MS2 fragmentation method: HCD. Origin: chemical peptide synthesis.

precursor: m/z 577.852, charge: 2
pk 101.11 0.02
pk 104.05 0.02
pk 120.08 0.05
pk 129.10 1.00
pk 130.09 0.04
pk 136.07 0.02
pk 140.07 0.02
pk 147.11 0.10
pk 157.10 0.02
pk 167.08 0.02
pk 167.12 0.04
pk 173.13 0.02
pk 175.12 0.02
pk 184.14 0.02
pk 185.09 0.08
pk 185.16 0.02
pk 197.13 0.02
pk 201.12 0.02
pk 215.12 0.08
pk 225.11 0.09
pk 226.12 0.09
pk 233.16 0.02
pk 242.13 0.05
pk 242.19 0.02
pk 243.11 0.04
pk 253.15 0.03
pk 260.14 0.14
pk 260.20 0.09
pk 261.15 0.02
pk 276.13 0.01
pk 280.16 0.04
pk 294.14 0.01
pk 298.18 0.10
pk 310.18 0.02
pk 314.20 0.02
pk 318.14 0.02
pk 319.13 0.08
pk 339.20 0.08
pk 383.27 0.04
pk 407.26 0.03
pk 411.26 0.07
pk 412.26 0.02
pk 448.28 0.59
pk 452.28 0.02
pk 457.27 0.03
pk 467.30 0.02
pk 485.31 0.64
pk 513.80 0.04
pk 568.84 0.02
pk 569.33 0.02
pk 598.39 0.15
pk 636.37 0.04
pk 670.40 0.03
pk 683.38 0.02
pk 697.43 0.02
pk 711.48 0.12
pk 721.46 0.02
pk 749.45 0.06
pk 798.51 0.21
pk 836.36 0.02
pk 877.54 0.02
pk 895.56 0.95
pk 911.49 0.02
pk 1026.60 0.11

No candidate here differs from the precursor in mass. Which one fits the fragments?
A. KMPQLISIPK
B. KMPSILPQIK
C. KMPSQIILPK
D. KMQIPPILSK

B

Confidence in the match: 99%
Annotated peaks: 101.11 = a_1, 104.05 = M immonium, 129.10 = y_1-H2O, 130.09 = y_1-NH3, 147.11 = y_1, 157.10 = int. PS-CO, 167.08 = int. PS-H2O, 173.13 = int. SI-CO, 185.09 = int. PS, 201.12 = int. SI, 226.12 = int. PQ, 242.13 = b_2-H2O, 242.19 = y_2-H2O, 243.11 = b_2-NH3, 260.14 = b_2, 260.20 = y_2, 280.16 = int. PSI-H2O, 298.18 = int. PSI, 314.20 = int. SIL, 339.20 = int. LPQ, 411.26 = int. PSIL, 448.28 = y_8^2+, 452.28 = int. ILPQ, 467.30 = y_4-H2O, 485.31 = y_4, 513.80 = y_9^2+, 569.33 = precursor-NH3^2+, 598.39 = y_5, 636.37 = int. PSILPQ, 670.40 = b_6, 711.48 = y_6, 798.51 = y_7, 877.54 = y_8-H2O, 895.56 = y_8, 1026.60 = y_9